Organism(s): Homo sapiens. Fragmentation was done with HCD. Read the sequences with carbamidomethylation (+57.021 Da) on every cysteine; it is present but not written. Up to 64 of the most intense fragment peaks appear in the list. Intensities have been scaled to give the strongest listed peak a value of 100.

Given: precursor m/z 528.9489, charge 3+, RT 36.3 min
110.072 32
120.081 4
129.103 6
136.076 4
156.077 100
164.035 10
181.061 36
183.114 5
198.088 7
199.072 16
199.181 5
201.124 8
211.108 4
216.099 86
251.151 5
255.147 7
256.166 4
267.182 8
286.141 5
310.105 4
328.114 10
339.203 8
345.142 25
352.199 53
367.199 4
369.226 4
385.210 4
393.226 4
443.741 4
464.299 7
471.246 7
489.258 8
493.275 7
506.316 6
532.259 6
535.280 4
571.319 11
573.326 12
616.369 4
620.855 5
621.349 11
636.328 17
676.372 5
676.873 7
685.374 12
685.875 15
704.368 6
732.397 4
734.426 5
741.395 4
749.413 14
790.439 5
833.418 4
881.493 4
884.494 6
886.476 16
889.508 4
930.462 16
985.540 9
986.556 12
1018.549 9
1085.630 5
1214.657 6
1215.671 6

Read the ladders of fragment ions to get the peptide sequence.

Precursor: m/z 528.9489; charge: 3+; neutral mass: 1583.825 Da.

Start at 19.018 (water plus a proton) and follow the y series from the C-terminus:
y1 156.077: +137.059 = H
y2 255.147: +99.070 = V
y3 352.199: +97.052 = P
y4 489.258: +137.059 = H
y5 636.328: +147.070 = F
y6 749.413: +113.085 = L/I
y7 886.476: +137.063 = H
y8 985.540: +99.064 = V
From: last y ion; to: whole peptide (MH+); difference: 599.29 = residues not identified by this step

The b ions, taken from the N-terminus, build up from a proton (1.007):
b2 216.099: +215.092 = a gap consistent with N + T, or Q + S
b3 345.142: +129.043 = E

Joining the ladders at b 345.142 and y 985.540: 255.16 = a gap consistent with R + V

From these steps alone: (215.092 Da)E(255.16 Da)VHLFHPVH. Read L as L or I.

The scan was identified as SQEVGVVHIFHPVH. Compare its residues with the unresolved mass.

215.092 Da is SQ, whose residues add up to 215.091.
255.16 Da is VGV, whose residues add up to 255.158.
Whole peptide: calculated 1583.821 Da, measured 1583.825.

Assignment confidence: high, 99%
Annotated peaks: 156.08: y1; 255.15: y2; 352.20: y3; 489.26: y4; 636.33: y5; 749.41: y6; 886.48: y7; 443.74: y7^2; 985.54: y8; 493.28: y8^2; 571.32: y10^2; 620.86: y11^2; 685.37: y12^2; 216.10: b2; 345.14: b3; 471.25: y4-H2O; 676.37: y12-H2O^2; 198.09: b2-H2O; 199.07: b2-NH3; 328.11: b3-NH3; 251.15: HI internal; 256.17: VGV internal; 286.14: EVG internal; 385.21: EVGV internal; 393.23: GVVH internal; 535.28: HIFH internal; 110.07: imm(H); 120.08: imm(F); 676.87: y12-H2O^2 iso1; 685.88: y12^2 iso1